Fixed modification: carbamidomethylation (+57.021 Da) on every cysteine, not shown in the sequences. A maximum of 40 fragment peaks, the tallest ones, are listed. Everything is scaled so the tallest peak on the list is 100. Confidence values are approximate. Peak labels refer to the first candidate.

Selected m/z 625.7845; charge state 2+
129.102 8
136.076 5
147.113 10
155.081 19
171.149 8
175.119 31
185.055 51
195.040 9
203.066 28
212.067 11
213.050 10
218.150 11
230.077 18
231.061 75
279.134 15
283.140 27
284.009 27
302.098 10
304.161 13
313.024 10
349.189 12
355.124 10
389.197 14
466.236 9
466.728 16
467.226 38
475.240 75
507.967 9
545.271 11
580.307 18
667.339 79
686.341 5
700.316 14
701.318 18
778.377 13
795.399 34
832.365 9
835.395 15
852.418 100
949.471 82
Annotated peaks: 175.119 y1 +R | 304.161 y2 +E | 467.226 y3 +Y | 580.307 y4 +L | 667.339 y5 +S | 795.399 y6 +Q | 852.418 y7 +G | 949.471 y8 +P | 475.240 y8++ | 231.061 b2 +DD | 302.098 b3 +A | 778.377 y6-NH3 | 389.197 y6-H2O++ | 835.395 y7-NH3 | 466.236 y8-H2O++ | 466.728 y8-NH3++ | 213.050 b2-H2O | 203.066 a2 | 155.081 int PG | 283.140 int PGQ | 136.076 Imm-Y
Likeliest peptide: DDAPGQSLYER 0.99
Modifications: none; Formula: C52H79N15O21; Share of listed intensity explained: 73%; Bonds covered: 9 of 10; Residues whose order the peaks leave open: none

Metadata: Source species: Homo sapiens. The experiment used HCD for fragmentation.